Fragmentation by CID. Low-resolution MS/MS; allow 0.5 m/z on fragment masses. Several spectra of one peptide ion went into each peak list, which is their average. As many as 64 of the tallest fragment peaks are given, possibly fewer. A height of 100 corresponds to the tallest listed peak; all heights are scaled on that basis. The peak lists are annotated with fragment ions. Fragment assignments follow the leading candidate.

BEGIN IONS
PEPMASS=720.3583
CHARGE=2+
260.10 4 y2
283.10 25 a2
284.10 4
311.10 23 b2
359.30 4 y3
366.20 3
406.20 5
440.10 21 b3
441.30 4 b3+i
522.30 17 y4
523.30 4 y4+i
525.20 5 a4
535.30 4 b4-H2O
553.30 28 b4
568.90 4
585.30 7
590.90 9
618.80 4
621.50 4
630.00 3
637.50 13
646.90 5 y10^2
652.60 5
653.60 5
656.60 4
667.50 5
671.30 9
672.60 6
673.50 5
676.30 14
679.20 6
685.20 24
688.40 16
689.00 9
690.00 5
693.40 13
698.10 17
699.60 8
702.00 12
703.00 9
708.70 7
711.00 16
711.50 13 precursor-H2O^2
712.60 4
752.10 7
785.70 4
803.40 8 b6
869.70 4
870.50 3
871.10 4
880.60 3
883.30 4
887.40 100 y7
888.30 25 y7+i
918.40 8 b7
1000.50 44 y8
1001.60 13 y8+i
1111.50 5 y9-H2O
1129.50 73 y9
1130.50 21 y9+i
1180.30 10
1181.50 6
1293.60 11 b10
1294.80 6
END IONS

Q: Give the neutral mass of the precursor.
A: With 1.00728 as the proton mass, (m/z − 1.00728) × 2 = 1438.702 Da.

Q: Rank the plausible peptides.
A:
1. FYELYSDYVLK (prob. 99%)